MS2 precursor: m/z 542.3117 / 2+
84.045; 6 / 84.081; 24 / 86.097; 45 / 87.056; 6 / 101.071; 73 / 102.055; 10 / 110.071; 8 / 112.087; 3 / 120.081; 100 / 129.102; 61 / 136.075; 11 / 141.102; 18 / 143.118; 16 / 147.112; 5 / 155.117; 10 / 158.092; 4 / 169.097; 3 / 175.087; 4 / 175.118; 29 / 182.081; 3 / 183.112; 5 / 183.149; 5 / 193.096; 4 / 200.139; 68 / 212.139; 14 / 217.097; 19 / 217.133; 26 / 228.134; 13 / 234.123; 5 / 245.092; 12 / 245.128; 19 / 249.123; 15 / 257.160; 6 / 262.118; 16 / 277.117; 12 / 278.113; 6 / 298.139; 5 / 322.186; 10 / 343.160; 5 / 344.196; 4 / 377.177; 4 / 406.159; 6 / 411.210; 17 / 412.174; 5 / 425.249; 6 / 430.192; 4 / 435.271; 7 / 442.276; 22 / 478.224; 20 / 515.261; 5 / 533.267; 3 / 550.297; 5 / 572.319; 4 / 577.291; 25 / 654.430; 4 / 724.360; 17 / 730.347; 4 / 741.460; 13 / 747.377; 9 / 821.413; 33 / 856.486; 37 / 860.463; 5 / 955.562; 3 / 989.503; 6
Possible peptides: {"(+57.02)-AVDSLVPIGR": 0.85}
Mass error: +0.4 ppm
Matched intensity: 34%
Bonds covered: 6 of 9
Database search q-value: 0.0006
Order taken from the database: L5-V6, P7-G9
Peak assignments:
imm(L/I): 86.097
a1: 101.071
imm(R-NH3): 112.087
y1-NH3: 158.092
y1: 175.118
a2: 200.139
b2: 228.134
b3: 343.160
y4-NH3: 425.249
b4: 430.192
y4: 442.276
y6: 654.430
y7: 741.460
y8: 856.486
y9: 955.562

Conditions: Experimental condition: genotype: wild type; material: liver. Cleavage enzyme: trypsin. Precursor fragmentation: HCD.